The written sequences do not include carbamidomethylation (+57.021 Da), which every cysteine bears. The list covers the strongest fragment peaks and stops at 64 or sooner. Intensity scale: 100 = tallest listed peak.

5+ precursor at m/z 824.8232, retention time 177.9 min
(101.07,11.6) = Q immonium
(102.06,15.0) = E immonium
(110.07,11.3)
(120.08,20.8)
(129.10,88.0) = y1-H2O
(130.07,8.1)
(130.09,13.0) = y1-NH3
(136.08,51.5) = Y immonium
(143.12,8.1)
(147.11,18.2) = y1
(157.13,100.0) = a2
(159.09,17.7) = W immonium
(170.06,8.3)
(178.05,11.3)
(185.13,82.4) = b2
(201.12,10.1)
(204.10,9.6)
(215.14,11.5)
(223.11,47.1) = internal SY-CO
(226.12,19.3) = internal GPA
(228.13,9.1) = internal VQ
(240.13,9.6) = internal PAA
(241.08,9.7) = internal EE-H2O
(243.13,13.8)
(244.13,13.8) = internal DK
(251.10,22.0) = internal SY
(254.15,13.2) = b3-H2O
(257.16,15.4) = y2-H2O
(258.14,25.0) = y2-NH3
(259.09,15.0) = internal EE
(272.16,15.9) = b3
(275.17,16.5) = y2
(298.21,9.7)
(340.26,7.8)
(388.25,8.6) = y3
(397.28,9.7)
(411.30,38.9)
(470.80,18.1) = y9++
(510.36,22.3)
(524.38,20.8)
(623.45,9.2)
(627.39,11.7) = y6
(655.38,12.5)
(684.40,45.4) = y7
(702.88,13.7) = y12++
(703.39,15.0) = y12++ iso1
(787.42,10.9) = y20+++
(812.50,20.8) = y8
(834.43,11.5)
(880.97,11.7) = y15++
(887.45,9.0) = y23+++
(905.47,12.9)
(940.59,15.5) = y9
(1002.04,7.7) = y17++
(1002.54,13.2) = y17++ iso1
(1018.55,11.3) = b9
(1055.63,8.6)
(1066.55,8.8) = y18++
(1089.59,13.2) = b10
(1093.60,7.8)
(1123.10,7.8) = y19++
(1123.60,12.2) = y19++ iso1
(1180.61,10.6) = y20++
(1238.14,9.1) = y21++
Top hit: LASYLDKVQALEEANN(deam)DLENKIQDWYDKKGPAAIQK
Estimated probability: 0.75
Next best: LASYLDKVQALEEAN(deam)NDLENKIQDWYDKKGPAAIQK, 0.20
Same sequence; the site is what is uncertain.
From protein: Keratin, type I cytoskeletal 9 (KRT9, P35527); Protein positions: 164-199; Observed mass: 4119.080 Da

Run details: Sampled organism(s): Homo sapiens. Protease for the digest: trypsin. Frag. method: HCD.